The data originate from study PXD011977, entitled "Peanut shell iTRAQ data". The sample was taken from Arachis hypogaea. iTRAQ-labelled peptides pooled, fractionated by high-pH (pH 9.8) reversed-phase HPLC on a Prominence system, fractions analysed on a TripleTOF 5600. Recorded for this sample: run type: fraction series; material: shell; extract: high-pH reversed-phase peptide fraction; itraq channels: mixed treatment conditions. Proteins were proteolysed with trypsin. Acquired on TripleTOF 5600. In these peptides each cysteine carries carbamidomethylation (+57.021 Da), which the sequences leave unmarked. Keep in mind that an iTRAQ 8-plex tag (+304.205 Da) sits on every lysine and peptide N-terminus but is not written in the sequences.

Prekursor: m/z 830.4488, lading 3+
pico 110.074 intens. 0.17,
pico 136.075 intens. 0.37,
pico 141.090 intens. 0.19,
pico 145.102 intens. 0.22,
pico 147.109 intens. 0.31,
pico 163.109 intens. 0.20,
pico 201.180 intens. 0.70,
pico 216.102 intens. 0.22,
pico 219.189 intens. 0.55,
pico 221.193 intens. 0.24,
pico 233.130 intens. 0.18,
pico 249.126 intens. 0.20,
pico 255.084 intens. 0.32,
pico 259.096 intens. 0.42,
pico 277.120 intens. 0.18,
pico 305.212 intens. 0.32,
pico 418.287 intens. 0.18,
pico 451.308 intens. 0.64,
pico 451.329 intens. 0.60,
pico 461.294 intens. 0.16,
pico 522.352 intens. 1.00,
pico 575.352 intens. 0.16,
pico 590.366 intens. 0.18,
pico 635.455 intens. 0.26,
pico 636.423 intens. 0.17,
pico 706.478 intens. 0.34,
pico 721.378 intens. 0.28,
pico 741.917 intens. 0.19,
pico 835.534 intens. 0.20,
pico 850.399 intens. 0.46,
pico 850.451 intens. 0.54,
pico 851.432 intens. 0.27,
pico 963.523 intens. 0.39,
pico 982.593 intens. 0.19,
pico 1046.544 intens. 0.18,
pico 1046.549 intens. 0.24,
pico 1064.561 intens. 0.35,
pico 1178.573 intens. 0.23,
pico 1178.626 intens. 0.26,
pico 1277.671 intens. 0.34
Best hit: PSTMEITNVTEFEAIAK
ID confidence: very high, 99%
Molecular formula: C96[13C]14H181N25[15N]2O35S; Bond coverage: 9 of 16; Measured neutral mass: 2488.325 Da; Residues the ladder does not order: P1-M4, E5-I6, T10-E11, A14-I15, A16-K17
Peak identities: 305.212 intact tag | 461.294 a2 | 522.352 y2 | 706.478 y4 | 721.378 b4 | 835.534 y5 | 963.523 b6 | 982.593 y6 | 1046.549 b7-H2O | 1064.561 b7 | 1178.626 b8 | 1277.671 b9